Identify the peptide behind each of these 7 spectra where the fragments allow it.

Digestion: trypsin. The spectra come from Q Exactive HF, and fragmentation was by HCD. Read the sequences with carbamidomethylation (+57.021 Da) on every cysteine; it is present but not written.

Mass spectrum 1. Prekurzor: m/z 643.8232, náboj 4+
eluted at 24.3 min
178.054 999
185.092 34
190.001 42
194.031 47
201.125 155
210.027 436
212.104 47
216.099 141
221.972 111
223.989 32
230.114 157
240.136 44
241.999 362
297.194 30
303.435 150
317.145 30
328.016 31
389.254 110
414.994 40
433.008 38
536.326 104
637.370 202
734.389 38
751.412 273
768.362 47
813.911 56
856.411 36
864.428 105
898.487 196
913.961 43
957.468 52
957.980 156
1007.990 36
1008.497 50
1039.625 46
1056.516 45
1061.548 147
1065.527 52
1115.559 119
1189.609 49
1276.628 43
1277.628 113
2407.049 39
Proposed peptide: AASLTNTSVTAEKSQYFNTFTLR and a sodium ion in place of a proton (+21.982 Da), position not fixed by the fragments
Reliability: 0.90
Lower-ranked matches: none found
Explained peaks: 212.104 b3-H2O; 230.114 b3; 317.145 internal TNT; 389.254 y3; 536.326 y4; 637.370 y5; 734.389 y6-NH3; 751.412 y6; 813.911 y13++; 864.428 y14++; 898.487 y7; 913.961 y15++; 957.468 y16++; 1007.990 y17++; 1008.497 y17++ isotope; 1056.516 y18-NH3++; 1061.548 y8; 1115.559 y19++; 1189.609 y9; 1276.628 y10

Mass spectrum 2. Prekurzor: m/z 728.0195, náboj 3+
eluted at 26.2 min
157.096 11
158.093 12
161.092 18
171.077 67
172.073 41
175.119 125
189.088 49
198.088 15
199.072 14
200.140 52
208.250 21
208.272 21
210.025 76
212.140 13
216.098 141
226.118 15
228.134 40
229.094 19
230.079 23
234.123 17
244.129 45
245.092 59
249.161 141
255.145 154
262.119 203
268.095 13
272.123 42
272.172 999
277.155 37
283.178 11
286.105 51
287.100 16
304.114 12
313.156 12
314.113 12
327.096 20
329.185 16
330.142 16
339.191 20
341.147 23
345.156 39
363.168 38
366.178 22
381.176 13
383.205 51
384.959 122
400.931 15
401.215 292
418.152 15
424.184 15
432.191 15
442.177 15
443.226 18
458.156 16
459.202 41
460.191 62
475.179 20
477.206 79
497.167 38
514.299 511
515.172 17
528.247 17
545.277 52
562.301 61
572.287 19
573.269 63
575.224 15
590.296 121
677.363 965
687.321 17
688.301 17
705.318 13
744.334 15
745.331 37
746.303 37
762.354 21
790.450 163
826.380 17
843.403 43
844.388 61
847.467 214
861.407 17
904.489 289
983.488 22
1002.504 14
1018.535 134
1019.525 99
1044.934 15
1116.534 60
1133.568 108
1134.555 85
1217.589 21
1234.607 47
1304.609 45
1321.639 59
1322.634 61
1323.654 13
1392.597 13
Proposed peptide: FNTNIN(+0.98)GVSTDNGGLYIEPR
Reliability: 0.99
Lower-ranked matches: none found
Explained peaks: 157.096 internal GV; 158.093 y1-NH3; 161.092 internal ST-CO; 171.077 internal ST-H2O; 172.073 internal NG; 175.119 y1; 189.088 internal ST; 198.088 internal NT-H2O; 200.140 internal NI-CO; 216.098 internal NT; 226.118 internal GVS-H2O; 228.134 internal NI; 229.094 internal NGG; 230.079 internal DN; 234.123 a2; 244.129 internal GVS; 245.092 b2-NH3; 249.161 internal LY-CO; 255.145 y2-NH3; 262.119 b2; 272.123 internal N(+0.98)GV; 272.172 y2; 277.155 internal LY; 286.105 internal STD-H2O; 287.100 internal DNG; 304.114 internal STD; 330.142 internal NTN; 345.156 b3-H2O; 363.168 b3; 383.205 y3-H2O; 401.215 y3; 443.226 internal NTNI; 459.202 b4-H2O; 477.206 b4; 514.299 y4; 562.301 a5; 572.287 b5-H2O; 573.269 b5-NH3; 590.296 b5; 677.363 y5; 688.301 b6-NH3; 705.318 b6; 744.334 b7-H2O; 790.450 y6; 843.403 b8-H2O; 844.388 b8-NH3; 847.467 y7; 861.407 b8; 904.489 y8; 1018.535 y9; 1116.534 y10-NH3; 1133.568 y10; 1217.589 y11-NH3; 1234.607 y11; 1304.609 y12-NH3; 1321.639 y12; 1322.634 y12 isotope; 1392.597 b14

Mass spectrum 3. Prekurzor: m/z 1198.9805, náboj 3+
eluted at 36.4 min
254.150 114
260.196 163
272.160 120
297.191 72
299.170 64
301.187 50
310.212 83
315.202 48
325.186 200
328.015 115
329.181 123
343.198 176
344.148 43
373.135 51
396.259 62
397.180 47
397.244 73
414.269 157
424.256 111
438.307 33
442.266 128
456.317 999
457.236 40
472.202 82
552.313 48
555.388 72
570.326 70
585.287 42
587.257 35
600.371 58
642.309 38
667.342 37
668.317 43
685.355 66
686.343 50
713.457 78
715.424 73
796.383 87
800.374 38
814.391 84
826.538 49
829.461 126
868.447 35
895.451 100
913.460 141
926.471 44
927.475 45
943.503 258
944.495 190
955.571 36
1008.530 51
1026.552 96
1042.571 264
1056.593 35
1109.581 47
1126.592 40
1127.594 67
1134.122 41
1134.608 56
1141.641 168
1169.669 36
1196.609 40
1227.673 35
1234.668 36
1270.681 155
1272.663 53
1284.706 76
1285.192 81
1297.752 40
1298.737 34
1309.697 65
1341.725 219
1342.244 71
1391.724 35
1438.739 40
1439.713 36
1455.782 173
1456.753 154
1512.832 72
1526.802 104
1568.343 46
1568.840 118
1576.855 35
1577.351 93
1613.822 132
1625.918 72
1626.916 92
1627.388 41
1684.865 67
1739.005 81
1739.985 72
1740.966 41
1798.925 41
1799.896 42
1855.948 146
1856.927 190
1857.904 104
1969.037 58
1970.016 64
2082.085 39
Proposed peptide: LGTAVQDEVITSLGKLIGN(+0.98)ASANAEVVNNCVPVLK
Reliability: 0.60
Lower-ranked matches: LGTAVQDEVITSLGKLIGNASANAEVVNNCVPVLK isolated at M+1 (0.25)
Either deamidation, or the instrument picked a heavier isotope.
Explained peaks, assuming the first: 254.150 b3-H2O; 260.196 y2; 272.160 b3; 299.170 internal AVQ; 310.212 internal PVL; 315.202 a4; 325.186 b4-H2O; 329.181 internal GTAV; 343.198 b4; 344.148 internal DEV; 373.135 internal QDE; 414.269 a5; 424.256 b5-H2O; 438.307 y4-H2O; 442.266 b5; 456.317 y4; 472.202 internal VQDE; 552.313 b6-H2O; 555.388 y5; 570.326 b6; 667.342 b7-H2O; 668.317 b7-NH3; 685.355 b7; 715.424 y6; 796.383 b8-H2O; 814.391 b8; 829.461 y7; 895.451 b9-H2O; 913.460 b9; 926.471 y8-NH3; 927.475 y8-NH3 isotope; 943.503 y8; 1008.530 b10-H2O; 1026.552 b10; 1042.571 y9; 1109.581 b11-H2O; 1127.594 b11; 1134.608 y22++; 1141.641 y10; 1196.609 b12-H2O; 1234.668 y24++; 1270.681 y11; 1285.192 y25++; 1309.697 b13-H2O; 1341.725 y12; 1438.739 y13-NH3; 1455.782 y13; 1512.832 b15; 1526.802 y14; 1568.343 y30-H2O++; 1568.840 y30-NH3++; 1577.351 y30++; 1613.822 y15; 1625.918 b16; 1626.916 b16 isotope; 1684.865 y16; 1739.005 b17; 1799.896 y17; 1856.927 y18; 1970.016 y19

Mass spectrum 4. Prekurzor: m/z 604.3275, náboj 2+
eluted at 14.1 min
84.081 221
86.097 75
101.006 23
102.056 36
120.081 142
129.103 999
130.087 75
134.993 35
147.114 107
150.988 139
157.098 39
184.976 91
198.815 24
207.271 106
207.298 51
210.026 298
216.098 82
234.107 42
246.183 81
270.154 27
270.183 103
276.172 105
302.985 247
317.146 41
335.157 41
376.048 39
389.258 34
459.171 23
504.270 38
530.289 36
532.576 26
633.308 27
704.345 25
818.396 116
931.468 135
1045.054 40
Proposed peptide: FKLNAEEEVK isolated at M+1
Reliability: 0.99
Lower-ranked matches: none found
Explained peaks: 84.081 imm. K-NH3; 86.097 imm. L/I; 102.056 imm. E; 120.081 imm. F; 129.103 y1-H2O; 130.087 y1-NH3; 147.114 y1; 246.183 y2; 276.172 b2; 389.258 b3; 459.171 internal AEEE; 504.270 y4; 530.289 y9++; 633.308 y5; 704.345 y6; 818.396 y7; 931.468 y8

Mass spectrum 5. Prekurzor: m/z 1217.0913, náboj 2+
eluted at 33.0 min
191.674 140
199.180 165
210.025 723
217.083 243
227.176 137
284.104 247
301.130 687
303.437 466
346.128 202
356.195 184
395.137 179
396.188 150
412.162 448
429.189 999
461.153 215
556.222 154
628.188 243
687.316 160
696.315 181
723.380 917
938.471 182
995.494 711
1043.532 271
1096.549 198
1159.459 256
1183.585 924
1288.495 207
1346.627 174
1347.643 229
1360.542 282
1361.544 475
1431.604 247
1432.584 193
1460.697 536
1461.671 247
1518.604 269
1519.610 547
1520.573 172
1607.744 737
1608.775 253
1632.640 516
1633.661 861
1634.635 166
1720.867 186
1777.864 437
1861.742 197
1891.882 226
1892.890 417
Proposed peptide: WNQINGLFNYSTGSQKFFGD(-18.01)K
Reliability: 0.65
Lower-ranked matches: none found
Explained peaks: 284.104 b2-NH3; 301.130 b2; 356.195 internal NQI; 412.162 b3-NH3; 429.189 b3; 696.315 b6-NH3; 723.380 y6; 938.471 y8; 995.494 y9; 1096.549 y10; 1183.585 y11; 1346.627 y12; 1460.697 y13; 1607.744 y14; 1720.867 y15; 1777.864 y16; 1891.882 y17; 1892.890 y17 isotope

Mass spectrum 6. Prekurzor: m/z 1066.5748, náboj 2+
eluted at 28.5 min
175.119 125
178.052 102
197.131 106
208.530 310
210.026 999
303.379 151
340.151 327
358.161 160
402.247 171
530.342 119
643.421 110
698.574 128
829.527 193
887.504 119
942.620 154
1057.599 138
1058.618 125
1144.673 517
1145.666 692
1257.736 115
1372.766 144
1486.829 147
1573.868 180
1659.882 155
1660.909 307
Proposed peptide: ELDLSSNN(+0.98)ISDISVLKNLR isolated at M+1
Reliability: 0.60
Lower-ranked matches: ELDLSSN(+0.98)NISDISVLKNLR isolated at M+1 (0.25)
Explained peaks, assuming the first: 175.119 y1; 340.151 b3-H2O; 358.161 b3; 402.247 y3; 530.342 y4; 643.421 y5; 829.527 y7; 887.504 y16++; 942.620 y8; 1144.673 y10; 1257.736 y11; 1372.766 y12; 1486.829 y13; 1573.868 y14; 1660.909 y15

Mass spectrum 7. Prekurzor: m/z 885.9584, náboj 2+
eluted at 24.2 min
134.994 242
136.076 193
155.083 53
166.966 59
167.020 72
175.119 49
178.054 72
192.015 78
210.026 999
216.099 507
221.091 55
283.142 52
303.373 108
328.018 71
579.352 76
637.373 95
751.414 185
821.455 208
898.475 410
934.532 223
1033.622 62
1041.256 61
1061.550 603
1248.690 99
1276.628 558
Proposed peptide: YGTEANTVIGNAGYVLK isolated at M+1
Reliability: 0.90
Lower-ranked matches: none found
Explained peaks: 136.076 imm. Y; 221.091 b2; 579.352 y5; 821.455 y8; 934.532 y9; 1033.622 y10; 1248.690 y12